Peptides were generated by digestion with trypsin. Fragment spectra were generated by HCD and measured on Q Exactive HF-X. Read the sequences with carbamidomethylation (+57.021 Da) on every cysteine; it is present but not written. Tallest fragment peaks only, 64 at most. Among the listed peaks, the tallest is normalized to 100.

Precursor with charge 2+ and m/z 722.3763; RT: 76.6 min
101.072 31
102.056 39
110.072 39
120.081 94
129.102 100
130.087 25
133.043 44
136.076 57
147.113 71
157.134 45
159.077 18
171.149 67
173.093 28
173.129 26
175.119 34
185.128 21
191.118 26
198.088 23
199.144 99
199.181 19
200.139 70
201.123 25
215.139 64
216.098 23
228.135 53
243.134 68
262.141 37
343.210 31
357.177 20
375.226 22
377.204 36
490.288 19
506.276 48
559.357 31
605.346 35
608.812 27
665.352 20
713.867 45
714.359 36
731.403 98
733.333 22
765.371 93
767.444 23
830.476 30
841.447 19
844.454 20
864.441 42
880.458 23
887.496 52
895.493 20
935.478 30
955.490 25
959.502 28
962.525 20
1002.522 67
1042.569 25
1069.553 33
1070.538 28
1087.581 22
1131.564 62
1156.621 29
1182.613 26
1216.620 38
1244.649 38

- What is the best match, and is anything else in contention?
  NLEQEADRLIDK [99%]

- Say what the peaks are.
  imm(Q) (101.072), imm(E) (102.056), y1-H2O+ (129.102), y1-NH3+ (130.087), y1+ (147.113), a2+ (200.139), b2+ (228.135), y2+ (262.141), b3+ (357.177), y3+ (375.226), y10++ (608.812), y11++ (665.352), p-NH3++ (713.867), y7+ (830.476), y9+ (1087.581), b10+ (1182.613), y10+ (1216.620)
Probably mixed in: VVIEDGVGDAVLTR (2+), giving y1+ (175.119), b2+ (199.144), y5+ (559.357), y7+ (731.403), y9+ (887.496), y10+ (1002.522), y11+ (1131.564), y12+ (1244.649)